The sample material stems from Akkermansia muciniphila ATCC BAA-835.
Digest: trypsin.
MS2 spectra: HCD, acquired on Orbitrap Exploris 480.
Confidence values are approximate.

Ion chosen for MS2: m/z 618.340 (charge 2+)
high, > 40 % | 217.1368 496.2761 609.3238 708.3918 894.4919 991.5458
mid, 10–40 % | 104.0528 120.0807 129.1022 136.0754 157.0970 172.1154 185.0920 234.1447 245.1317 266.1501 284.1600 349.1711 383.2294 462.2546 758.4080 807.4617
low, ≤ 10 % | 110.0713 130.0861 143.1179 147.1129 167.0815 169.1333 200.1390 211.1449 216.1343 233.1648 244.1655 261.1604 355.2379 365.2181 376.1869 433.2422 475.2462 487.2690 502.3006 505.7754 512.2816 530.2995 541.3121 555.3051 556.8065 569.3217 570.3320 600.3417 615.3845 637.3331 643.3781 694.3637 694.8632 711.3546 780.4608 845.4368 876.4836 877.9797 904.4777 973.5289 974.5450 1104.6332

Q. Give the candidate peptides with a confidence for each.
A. MLPSVVFLDSK (prob. 99%)

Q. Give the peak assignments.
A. 104.05 = imm(M), 120.08 = imm(F), 129.10 = y1-H2O+, 130.09 = y1-NH3+, 147.11 = y1+, 157.10 = int(PS-CO), 167.08 = int(PS-H2O), 185.09 = int(PS), 211.14 = int(LP), 216.13 = y2-H2O+, 217.14 = a2+, 233.16 = int(FL-CO), 234.14 = y2+, 245.13 = b2+, 261.16 = int(FL), 266.15 = int(PSV-H2O), 284.16 = int(PSV), 349.17 = y3+, 376.19 = int(FLD), 383.23 = int(PSVV), 433.24 = int(SVVF), 462.25 = y4+, 487.27 = y9-H2O++, 496.28 = y9++, 530.30 = int(PSVVF), 609.32 = y5+, 643.38 = int(PSVVFL), 708.39 = y6+, 807.46 = y7+, 876.48 = y8-H2O+, 894.49 = y8+, 973.53 = y9-H2O+, 991.55 = y9+, 1104.63 = y10+

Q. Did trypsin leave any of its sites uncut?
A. Count: 0.

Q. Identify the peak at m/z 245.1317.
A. The ion b2+ accounts for m/z 245.1317: the first 2 residues (ML), charge 1+.

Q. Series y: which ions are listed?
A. y1, y2, y3, y4, y5, y6, y7, y8, y9 and y10.

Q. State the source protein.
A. Thioredoxin family protein (Amuc_2067, B2UPA6), residues 110 to 120.